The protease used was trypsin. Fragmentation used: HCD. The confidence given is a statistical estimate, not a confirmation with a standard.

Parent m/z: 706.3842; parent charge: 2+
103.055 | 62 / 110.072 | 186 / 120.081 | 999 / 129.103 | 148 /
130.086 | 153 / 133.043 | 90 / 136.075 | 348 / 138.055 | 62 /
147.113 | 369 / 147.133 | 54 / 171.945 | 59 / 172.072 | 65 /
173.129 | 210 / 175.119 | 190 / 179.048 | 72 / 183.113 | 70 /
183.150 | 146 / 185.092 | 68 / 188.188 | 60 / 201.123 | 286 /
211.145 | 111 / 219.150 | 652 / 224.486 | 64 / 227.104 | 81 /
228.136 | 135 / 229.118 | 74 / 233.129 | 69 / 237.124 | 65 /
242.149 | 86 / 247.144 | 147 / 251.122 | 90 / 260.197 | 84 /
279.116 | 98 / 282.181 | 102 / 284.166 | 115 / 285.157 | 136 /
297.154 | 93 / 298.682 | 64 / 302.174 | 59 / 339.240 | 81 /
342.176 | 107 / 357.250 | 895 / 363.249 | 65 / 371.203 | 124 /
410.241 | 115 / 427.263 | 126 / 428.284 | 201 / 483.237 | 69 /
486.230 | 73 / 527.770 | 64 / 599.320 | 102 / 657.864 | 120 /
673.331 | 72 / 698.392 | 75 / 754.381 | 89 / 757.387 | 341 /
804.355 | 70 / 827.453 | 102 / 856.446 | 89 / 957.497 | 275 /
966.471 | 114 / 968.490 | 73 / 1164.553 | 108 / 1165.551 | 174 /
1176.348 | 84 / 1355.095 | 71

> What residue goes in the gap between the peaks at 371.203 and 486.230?
gap=115.027; residue=aspartate (D); residue mass=115.027

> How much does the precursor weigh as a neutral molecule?
1410.754 Da = 2 × (m/z − 1.00728).

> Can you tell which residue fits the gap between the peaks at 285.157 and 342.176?
Delta = 57.019; match: glycine (G) (residue mass 57.021).

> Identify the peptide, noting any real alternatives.
LGNGLTVGTIDSHK (99%)

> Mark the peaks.
110.072: imm. H | 129.103: y1-H2O | 130.086: y1-NH3 | 147.113: y1 | 284.166: y2 | 285.157: b3 | 342.176: b4 | 371.203: y3 | 486.230: y4 | 599.320: y5 | 757.387: y7 | 856.446: y8 | 957.497: y9

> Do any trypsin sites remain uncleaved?
It has none.